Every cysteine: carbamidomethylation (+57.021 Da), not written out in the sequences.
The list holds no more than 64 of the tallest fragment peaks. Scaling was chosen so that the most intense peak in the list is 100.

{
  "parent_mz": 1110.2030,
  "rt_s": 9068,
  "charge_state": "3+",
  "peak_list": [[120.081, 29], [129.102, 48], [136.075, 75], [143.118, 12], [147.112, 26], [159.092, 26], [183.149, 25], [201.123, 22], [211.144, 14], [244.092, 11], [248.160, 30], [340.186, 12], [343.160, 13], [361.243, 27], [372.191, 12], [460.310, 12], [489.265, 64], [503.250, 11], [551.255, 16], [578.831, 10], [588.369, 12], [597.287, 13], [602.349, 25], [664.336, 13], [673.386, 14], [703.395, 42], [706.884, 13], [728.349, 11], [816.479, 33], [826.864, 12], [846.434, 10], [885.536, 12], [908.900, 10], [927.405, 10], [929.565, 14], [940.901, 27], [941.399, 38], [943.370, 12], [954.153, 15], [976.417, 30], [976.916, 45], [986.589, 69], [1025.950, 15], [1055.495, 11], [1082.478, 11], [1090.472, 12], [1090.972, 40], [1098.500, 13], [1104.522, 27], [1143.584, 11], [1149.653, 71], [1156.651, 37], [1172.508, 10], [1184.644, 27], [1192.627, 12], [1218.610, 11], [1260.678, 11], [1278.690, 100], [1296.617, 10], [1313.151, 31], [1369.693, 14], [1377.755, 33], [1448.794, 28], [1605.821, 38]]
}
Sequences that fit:
1. [-17.0265]-QLEKDTERDNFM[+15.9949]SSAEAVEYGLIDQVLTK | confident, 99%
Modifications: cyclisation to pyroglutamate on the N-terminus and oxidation on M12 | Formula: C143H226N36O53S | Monoisotopic mass: 3327.5817 Da | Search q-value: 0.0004 | Residues the ladder does not order: Q1-D5, T6-D9, N10-E16
Peak identities: 120.081 -> Imm-F, 129.102 -> y1-H2O, 136.075 -> Imm-Y, 147.112 -> y1, 244.092 -> internal DQ, 248.160 -> y2, 343.160 -> internal DQV, 361.243 -> y3, 460.310 -> y4, 588.369 -> y5, 597.287 -> b5, 703.395 -> y6, 816.479 -> y7, 929.565 -> y8, 940.901 -> b16^2, 941.399 -> b16^2 13C, 976.417 -> b17^2, 976.916 -> b17^2 13C, 986.589 -> y9, 1025.950 -> b18^2, 1090.472 -> b19^2, 1098.500 -> b9, 1104.522 -> precursor-NH3^3, 1149.653 -> y10, 1260.678 -> y11-H2O, 1278.690 -> y11, 1377.755 -> y12, 1448.794 -> y13

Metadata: Metaproteogenomic study of filamentous chemosynthetic microbial biofilms at a shallow-water CO2/H2S gas vent, comparing a young biofilm (grown 4 days on glass slides) with an established filament community on rocks. One sample of each stage was analysed by label-free metaproteomics, with metagenomes used for protein identification. Enzyme used for proteolysis: trypsin.